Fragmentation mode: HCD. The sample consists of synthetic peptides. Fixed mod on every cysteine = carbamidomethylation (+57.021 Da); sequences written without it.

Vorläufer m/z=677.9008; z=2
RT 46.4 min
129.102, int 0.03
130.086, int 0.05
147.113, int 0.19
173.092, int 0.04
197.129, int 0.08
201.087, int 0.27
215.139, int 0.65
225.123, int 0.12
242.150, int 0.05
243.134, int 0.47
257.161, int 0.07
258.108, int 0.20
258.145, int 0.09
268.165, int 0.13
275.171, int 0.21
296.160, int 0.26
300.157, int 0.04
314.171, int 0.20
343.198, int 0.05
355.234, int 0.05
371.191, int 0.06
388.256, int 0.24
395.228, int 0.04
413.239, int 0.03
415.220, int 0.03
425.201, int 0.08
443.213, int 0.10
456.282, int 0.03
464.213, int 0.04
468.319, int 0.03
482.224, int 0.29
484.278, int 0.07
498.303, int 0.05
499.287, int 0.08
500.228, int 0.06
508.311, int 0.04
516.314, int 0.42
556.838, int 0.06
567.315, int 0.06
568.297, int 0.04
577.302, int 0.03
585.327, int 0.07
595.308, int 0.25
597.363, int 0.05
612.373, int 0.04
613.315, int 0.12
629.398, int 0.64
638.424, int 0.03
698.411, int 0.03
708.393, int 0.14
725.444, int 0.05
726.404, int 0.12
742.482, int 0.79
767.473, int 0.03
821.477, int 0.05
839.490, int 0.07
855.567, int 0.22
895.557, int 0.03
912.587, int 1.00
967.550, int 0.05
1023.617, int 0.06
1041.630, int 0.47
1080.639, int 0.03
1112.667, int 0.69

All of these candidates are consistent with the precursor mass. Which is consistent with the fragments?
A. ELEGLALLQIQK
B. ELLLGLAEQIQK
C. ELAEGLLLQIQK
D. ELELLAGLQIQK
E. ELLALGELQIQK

(C)

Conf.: 0.99
Fragment ions: {"y1-H2O": 129.102, "y1-NH3": 130.086, "y1": 147.113, "internal AE-CO": 173.092, "internal AE": 201.087, "a2": 215.139, "b2-H2O": 225.123, "internal LQ": 242.150, "b2": 243.134, "y2-H2O": 257.161, "internal AEG": 258.108, "y2-NH3": 258.145, "y2": 275.171, "b3-H2O": 296.160, "internal EGL": 300.157, "b3": 314.171, "internal LLQ": 355.234, "internal LAEG": 371.191, "y3": 388.256, "internal EGLL": 413.239, "a4": 415.220, "b4-H2O": 425.201, "b4": 443.213, "internal LLLQ": 468.319, "b5-H2O": 482.224, "y4-H2O": 498.303, "y4-NH3": 499.287, "y4": 516.314, "y10²⁺": 556.838, "a6": 585.327, "b6-H2O": 595.308, "y5-NH3": 612.373, "b6": 613.315, "y5": 629.398, "a7": 698.411, "b7-H2O": 708.393, "b7": 726.404, "y6": 742.482, "b8-H2O": 821.477, "b8": 839.490, "y7": 855.567, "y8-NH3": 895.557, "y8": 912.587, "b9": 967.550, "y9-H2O": 1023.617, "y9": 1041.630, "b10": 1080.639, "y10": 1112.667}